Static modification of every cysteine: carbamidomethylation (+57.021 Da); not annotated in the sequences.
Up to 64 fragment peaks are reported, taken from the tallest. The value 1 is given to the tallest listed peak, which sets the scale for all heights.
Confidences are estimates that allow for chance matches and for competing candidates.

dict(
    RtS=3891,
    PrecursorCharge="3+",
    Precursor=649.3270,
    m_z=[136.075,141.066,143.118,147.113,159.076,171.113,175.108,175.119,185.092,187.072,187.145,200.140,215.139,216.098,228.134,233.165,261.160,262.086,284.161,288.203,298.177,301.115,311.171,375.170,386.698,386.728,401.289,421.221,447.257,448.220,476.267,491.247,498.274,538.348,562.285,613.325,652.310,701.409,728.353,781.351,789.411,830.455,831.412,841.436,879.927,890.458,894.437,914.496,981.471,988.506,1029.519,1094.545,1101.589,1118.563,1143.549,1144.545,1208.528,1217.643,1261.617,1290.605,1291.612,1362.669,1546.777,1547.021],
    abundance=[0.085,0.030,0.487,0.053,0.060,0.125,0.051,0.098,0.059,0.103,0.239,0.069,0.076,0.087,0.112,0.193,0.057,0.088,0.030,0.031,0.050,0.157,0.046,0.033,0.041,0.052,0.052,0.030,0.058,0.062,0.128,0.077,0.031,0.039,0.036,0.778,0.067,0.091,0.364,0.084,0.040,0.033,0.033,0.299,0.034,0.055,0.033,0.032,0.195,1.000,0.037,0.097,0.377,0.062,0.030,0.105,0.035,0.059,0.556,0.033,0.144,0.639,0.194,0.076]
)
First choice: AVGENLTCIFIDHGLMR - 0.99
Molecular formula: C84H136N24O25S2 | Calculated monoisotopic mass: 1944.9550 Da | Error: +2.1 ppm | Matched intensity: 71% | Bond coverage: 11 of 16
Identified fragments: 175.119 -> y1, 476.267 -> y4, 613.325 -> y5, 728.353 -> y6, 841.436 -> y7, 421.221 -> y7++, 988.506 -> y8, 1101.589 -> y9, 1261.617 -> y10, 1362.669 -> y11, 171.113 -> b2, 228.134 -> b3, 879.927 -> y15-NH3++, 143.118 -> a2, 200.140 -> a3, 159.076 -> int GE-CO, 187.072 -> int GE, 187.145 -> int LT-CO, 215.139 -> int LT, 233.165 -> int IF-CO, 261.160 -> int IF, 262.086 -> int TC, 301.115 -> int GEN, 375.170 -> int LTC

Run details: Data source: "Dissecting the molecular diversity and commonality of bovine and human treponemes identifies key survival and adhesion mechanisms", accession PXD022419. Sample conditions: organism: Treponema phagedenis; material: cell pellet. The proteins had been digested by trypsin. MS/MS acquired on Q Exactive.